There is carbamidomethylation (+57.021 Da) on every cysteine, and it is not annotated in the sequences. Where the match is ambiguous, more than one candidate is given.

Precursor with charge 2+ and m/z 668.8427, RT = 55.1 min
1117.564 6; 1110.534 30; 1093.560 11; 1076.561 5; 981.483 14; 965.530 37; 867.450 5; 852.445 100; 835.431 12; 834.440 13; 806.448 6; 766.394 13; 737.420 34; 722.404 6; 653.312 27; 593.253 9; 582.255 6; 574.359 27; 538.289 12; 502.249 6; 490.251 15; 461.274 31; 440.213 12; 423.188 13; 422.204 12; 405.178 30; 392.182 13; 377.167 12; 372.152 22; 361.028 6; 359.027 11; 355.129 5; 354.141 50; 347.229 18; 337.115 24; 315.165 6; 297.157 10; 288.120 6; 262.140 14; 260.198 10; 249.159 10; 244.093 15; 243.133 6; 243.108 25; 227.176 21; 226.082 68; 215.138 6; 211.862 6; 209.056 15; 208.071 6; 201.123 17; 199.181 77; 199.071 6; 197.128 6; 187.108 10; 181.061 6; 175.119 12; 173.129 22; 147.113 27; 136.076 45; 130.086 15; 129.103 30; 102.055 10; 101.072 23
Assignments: 852.445 -> y7+, 226.082 -> b2-H2O+, 354.141 -> b3-H2O+, 136.076 -> imm. Y, 965.530 -> y8+, 737.420 -> y6+, 461.274 -> y4+, 129.103 -> y1-H2O+, 574.359 -> y5+, 147.113 -> y1+, 243.108 -> internal NQ, 101.072 -> imm. Q, 372.152 -> b3+, 173.129 -> internal SI-CO, 347.229 -> y3+, 201.123 -> internal SI, 244.093 -> b2+, 130.086 -> y1-NH3+, 392.182 -> internal IDY, 834.440 -> y7-H2O+, 538.289 -> y9-H2O++, 102.055 -> a1+, 260.198 -> y2+, 297.157 -> internal INS-H2O, 582.255 -> b5-H2O+, 315.165 -> internal INS, 1076.561 -> y9-NH3+, 355.129 -> b3-NH3+
Proposed sequence: ENQIDYINSIK
Posterior probability: 0.99
Mods: none; Chemical formula: C58H93N15O21; Neutral mass: 1335.671 Da; Order not shown by the fragments: E1-N2
Probable second peptide in the scan: IIENTLYIDDK, charge 2, m/z 668.85; its peaks: 227.176 -> b2+, 262.140 -> y2+, 377.167 -> y3+, 490.251 -> y4+, 653.312 -> y5+, 766.394 -> y6+, 867.450 -> y7+, 981.483 -> y8+, 1110.534 -> y9+

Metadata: In terms of species, the sample is from Clostridioides difficile 630. Recorded for this sample: strain: 630; material: spores; extract: total spore proteins, urea 8 M. The sample was digested using trypsin. Mass spectrometer Q Exactive HF, fragmentation HCD.